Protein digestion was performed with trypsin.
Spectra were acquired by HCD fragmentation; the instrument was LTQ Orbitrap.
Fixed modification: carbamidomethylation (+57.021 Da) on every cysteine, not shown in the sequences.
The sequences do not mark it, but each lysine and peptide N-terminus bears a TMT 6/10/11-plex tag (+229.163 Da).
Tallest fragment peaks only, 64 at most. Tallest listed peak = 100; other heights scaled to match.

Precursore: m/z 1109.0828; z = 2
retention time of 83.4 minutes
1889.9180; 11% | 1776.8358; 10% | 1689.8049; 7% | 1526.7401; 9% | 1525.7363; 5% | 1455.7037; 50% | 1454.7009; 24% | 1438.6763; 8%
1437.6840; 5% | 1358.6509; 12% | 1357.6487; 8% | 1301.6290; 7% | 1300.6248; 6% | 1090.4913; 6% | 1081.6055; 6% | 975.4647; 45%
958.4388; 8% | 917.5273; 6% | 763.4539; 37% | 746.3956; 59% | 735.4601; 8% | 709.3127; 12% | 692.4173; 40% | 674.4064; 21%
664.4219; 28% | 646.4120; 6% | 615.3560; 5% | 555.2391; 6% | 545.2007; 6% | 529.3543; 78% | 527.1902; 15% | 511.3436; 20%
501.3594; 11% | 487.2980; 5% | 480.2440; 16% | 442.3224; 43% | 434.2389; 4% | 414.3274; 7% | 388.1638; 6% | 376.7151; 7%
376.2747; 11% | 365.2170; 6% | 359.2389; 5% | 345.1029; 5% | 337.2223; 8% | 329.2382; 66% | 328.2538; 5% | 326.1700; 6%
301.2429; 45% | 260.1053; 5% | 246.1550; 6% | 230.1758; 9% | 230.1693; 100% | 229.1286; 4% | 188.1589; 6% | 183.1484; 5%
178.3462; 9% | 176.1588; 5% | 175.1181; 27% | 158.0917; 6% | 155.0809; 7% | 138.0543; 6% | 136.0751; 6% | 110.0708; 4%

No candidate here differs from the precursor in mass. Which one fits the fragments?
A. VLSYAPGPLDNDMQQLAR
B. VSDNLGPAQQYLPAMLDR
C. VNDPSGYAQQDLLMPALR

Candidate A: VLSYAPGPLDNDMQQLAR. Series b and y, matched ions: 18 for A, 2 for B and 3 for C.

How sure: near certain
Fragment ions:
m/z 175.12: y1 +R
m/z 246.16: y2 +A
m/z 359.24: y3 +L
m/z 487.30: y4 +Q
m/z 615.36: y5 +Q
m/z 746.40: y6 +M
m/z 975.46: y8 +ND
m/z 1090.49: y9 +D
m/z 1300.62: y11 +PL
m/z 1357.65: y12 +G
m/z 1454.70: y13 +P
m/z 1525.74: y14 +A
m/z 329.24: b1 +V
m/z 442.32: b2 +L
m/z 529.35: b3 +S
m/z 692.42: b4 +Y
m/z 763.45: b5 +A
m/z 917.53: b7 +PG
m/z 158.09: y1-NH3
m/z 229.13: y2-NH3
m/z 958.44: y8-NH3
m/z 1437.68: y13-NH3
m/z 511.34: b3-H2O
m/z 674.41: b4-H2O
m/z 301.24: a1
m/z 414.33: a2
m/z 501.36: a3
m/z 664.42: a4
m/z 735.46: a5
m/z 155.08: internal PG
m/z 260.11: internal MQ
m/z 326.17: internal PLD
m/z 345.10: internal DND
m/z 365.22: internal PGPL
m/z 388.16: internal MQQ
m/z 480.24: internal PGPLD
m/z 555.24: internal PLDND
m/z 136.08: immonium Y
m/z 230.17: whole tag
m/z 1301.63: y11 13C
m/z 1358.65: y12 13C
m/z 1438.68: y13-NH3 13C
m/z 1526.74: y14 13C